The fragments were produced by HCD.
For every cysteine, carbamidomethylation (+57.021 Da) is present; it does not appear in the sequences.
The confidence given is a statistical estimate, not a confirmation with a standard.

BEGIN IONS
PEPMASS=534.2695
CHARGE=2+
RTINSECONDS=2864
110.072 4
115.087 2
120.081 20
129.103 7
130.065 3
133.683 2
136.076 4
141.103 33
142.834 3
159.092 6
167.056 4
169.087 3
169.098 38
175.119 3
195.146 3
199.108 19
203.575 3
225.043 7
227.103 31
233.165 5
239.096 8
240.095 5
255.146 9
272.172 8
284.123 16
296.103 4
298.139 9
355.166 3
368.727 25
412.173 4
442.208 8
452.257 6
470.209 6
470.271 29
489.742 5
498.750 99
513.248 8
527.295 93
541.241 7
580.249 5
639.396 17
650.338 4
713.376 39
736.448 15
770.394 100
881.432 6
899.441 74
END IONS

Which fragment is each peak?
y1+ at 175.119, y2+ at 272.172, y4+ at 470.271, y5+ at 527.295, y6+ at 713.376, y7+ at 770.394, y8+ at 899.441, y9++ at 498.750, b2+ at 169.098, b3+ at 298.139, b4+ at 355.166, b5+ at 541.241, y2-NH3+ at 255.146, y4-H2O+ at 452.257, y8-H2O+ at 881.432, y9-H2O++ at 489.742, b6-H2O+ at 580.249, a2+ at 141.103, a5+ at 513.248, PT internal at 199.108, PE internal at 227.103, PEG internal at 284.123, WGPT internal at 442.208, imm W at 159.092

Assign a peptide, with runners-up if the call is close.
APEGWGPTPR 99%

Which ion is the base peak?
The identity of the m/z 770.394 peak is y7+: the last 7 residues (GWGPTPR), charge 1+.